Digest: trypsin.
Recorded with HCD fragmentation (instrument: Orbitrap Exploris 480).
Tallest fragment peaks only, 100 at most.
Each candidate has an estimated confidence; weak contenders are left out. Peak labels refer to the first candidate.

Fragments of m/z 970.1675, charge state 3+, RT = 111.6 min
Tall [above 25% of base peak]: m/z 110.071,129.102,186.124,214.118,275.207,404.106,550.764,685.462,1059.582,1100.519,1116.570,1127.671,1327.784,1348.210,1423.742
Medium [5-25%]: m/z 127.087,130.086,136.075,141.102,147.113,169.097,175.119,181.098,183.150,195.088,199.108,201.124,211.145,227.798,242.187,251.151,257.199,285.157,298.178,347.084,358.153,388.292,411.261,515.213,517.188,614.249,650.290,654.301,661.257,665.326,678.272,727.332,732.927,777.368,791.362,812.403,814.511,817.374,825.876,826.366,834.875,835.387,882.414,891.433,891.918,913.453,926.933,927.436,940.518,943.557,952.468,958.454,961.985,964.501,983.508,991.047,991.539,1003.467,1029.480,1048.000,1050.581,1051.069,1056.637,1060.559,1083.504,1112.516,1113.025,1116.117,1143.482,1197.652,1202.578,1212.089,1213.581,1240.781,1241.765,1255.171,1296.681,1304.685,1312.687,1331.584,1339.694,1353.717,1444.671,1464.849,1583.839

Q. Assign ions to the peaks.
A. 147.113 = y1; 275.207 = y2; 388.292 = y3; 685.462 = y6; 814.511 = y7; 943.557 = y8; 1056.637 = y9; 1127.671 = y10; 1240.781 = y11; 1327.784 = y12; 1464.849 = y13; 732.927 = y13^2; 940.518 = y17^2; 991.047 = y18^2; 1059.582 = y19^2; 1116.117 = y20^2; 1197.652 = y21^2; 1255.171 = y22^2; 1312.687 = y23^2; 1348.210 = y24^2; 214.118 = b2; 285.157 = b3; 515.213 = b5; 678.272 = b6; 791.362 = b7; 1029.480 = b9; 1100.519 = b10; 550.764 = b10^2; 1331.584 = b12; 1444.671 = b13; 834.875 = b15^2; 891.433 = b16^2; 926.933 = b17^2; 1048.000 = b19^2; 1112.516 = b20^2; 129.102 = y1-H2O; 130.086 = y1-NH3; 257.199 = y2-H2O; 1050.581 = y19-H2O^2; 1051.069 = y19-NH3^2; 1339.694 = y24-NH3^2; 661.257 = b6-NH3; 825.876 = b15-H2O^2; 826.366 = b15-NH3^2; 882.414 = b16-H2O^2; 1202.578 = b22-H2O^2; 186.124 = a2; 964.501 = prec-NH3^3; 181.098 = internal-PT-H2O; 199.108 = internal-PT; 201.124 = internal-SL; 242.187 = internal-IK; 251.151 = internal-IH; 298.178 = internal-PTV; 411.261 = internal-PTVI; 110.071 = Imm-H; 136.075 = Imm-Y; 927.436 = b17^2 13C; 1113.025 = b20^2 13C

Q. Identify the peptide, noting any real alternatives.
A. NVADDYIHTAAC[Carbamidomethyl]LHSLALEEPTVIKK
Assignment confidence: 0.99

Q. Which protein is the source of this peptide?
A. Sorting nexin-5 (Snx5, Q9D8U8), residues 239 to 264.